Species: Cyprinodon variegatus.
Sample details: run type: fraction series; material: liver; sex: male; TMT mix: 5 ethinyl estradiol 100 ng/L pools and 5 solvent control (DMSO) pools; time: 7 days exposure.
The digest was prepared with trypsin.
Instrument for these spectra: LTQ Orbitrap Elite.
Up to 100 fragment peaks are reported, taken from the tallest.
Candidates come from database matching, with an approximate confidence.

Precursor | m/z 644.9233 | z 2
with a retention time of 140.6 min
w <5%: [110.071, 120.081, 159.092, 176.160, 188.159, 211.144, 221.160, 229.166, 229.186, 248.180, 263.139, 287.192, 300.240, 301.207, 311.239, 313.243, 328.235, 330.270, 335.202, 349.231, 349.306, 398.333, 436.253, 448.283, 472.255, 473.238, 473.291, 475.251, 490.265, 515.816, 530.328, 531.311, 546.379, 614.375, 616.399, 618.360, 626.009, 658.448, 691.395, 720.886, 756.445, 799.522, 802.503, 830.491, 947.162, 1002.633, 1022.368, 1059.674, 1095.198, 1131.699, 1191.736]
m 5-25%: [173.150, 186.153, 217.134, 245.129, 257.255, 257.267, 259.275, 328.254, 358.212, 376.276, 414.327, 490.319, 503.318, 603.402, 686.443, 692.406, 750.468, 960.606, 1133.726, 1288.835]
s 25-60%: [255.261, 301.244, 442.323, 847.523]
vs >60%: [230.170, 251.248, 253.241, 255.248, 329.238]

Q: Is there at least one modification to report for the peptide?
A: Yes. To be listed: a TMT 6/10/11-plex tag on the N-terminus and a TMT 6/10/11-plex tag on K7.

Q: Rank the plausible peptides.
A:
1. [TMT6plex]-VIPFLNK[TMT6plex] (prob. 0.99)

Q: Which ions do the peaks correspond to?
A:
imm F	120.081
tag ion	230.170
a(1)	301.244
b(1)	329.238
int(IPF)	358.212
y(1)	376.276
a(2)	414.327
b(2)	442.323
int(PFLN)	472.255
y(2)-NH3	473.291
y(2)	490.319
y(3)	603.402
a(4)	658.448
b(4)	686.443
y(4)	750.468
b(5)	799.522
y(5)-NH3	830.491
y(5)	847.523
y(6)	960.606
prec	1288.835

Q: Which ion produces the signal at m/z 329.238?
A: m/z 329.238 is due to b(1), that is, the first residue (V), charge 1+.

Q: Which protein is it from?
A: C3/C5 convertase (A0A3Q2CA44), residues 737 to 743.

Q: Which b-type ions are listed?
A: b1, b2, b4 and b5.

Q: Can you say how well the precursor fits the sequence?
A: The calculated value is m/z 644.9233, and the resulting error is 0.0 ppm.